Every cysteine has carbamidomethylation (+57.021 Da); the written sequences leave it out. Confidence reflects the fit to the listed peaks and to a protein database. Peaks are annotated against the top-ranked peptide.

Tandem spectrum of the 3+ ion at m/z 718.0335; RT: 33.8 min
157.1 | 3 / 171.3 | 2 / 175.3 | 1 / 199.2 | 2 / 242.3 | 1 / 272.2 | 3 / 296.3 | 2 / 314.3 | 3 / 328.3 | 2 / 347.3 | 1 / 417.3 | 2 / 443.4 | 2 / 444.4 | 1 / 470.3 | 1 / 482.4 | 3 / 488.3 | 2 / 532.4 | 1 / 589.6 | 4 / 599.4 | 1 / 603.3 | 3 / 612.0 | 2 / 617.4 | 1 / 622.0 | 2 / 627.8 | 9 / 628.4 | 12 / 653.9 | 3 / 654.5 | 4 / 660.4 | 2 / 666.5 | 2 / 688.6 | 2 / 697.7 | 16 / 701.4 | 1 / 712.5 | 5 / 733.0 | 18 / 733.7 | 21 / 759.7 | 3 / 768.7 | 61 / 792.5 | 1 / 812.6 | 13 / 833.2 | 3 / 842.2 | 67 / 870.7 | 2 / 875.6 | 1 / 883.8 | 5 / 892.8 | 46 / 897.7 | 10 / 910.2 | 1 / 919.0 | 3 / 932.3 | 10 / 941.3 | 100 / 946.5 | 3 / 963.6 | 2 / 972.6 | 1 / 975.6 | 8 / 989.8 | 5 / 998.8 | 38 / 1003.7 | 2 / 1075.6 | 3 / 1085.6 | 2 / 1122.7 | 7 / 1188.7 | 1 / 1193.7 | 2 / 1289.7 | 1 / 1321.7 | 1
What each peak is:
- y8, 963.6
- y8++, 482.4
- y10++, 603.3
- y11++, 653.9
- y12++, 697.7
- y13++, 733.0
- y14++, 768.7
- y15++, 842.2
- y16++, 892.8
- y17++, 941.3
- y17+++, 627.8
- y18++, 998.8
- b3, 272.2
- y2-NH3, 314.3
- y8-NH3, 946.5
- y9-NH3, 1075.6
- y17-H2O++ or y17-NH3++, 932.3
Top hit: GVDPTFAASTLESTTTEIRR
Estimated confidence: 0.99
Not ruled out: none found
Molecular formula: C91H150N26O34 | Monoisotopic mass: 2151.0808 Da | Mass error: -1.0 ppm | Matched intensity: 71% | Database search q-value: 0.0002 | Precursor neutral mass: 2151.079 Da

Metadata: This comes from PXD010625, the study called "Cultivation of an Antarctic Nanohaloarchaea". Cell pellet bead-beaten in RIPA buffer; proteins separated on 3-8% Tris-acetate gel, silver-stained, sliced by size range, reduced, alkylated, trypsin-digested in gel; nanoLC-MS/MS on Orbitrap Fusion Lumos. The proteins had been digested by trypsin. Acquisition instrument: Orbitrap Fusion Lumos. Fragments were measured at unit resolution, so match them within 0.5 m/z.